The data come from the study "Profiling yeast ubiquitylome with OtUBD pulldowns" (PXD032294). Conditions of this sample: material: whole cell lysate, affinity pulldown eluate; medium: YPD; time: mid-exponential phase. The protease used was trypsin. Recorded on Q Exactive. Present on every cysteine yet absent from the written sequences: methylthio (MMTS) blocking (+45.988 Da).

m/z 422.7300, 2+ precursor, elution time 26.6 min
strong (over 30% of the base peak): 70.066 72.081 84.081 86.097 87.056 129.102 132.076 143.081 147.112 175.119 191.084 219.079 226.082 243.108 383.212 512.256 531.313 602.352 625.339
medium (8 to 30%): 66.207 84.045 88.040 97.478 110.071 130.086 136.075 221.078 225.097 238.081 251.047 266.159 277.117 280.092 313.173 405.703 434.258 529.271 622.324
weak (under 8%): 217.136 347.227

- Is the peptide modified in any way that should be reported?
  No, none.

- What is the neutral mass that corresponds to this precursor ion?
  Result 843.445 Da; calc: (m/z − 1.00728) × 2.

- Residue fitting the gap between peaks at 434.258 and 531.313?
  The residue mass of proline (P) is 97.053, which matches the gap of 97.055.

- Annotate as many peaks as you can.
  y1	147.112
y3	347.227
y4	434.258
y5	531.313
y5++	266.159
y6	602.352
b2	243.108
y1-H2O	129.102
y1-NH3	130.086
b2-H2O	225.097
b2-NH3	226.082
a1	87.056
P immonium	70.066
Q-NH3 immonium	84.045
K-NH3 immonium	84.081
L/I immonium	86.097

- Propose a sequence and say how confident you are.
  NQAPSSLK [0.99]

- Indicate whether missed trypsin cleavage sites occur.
  No.

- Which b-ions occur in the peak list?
  b2.

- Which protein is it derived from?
  ATP-dependent rRNA helicase SPB4 (SPB4, P25808), residues 230 to 237.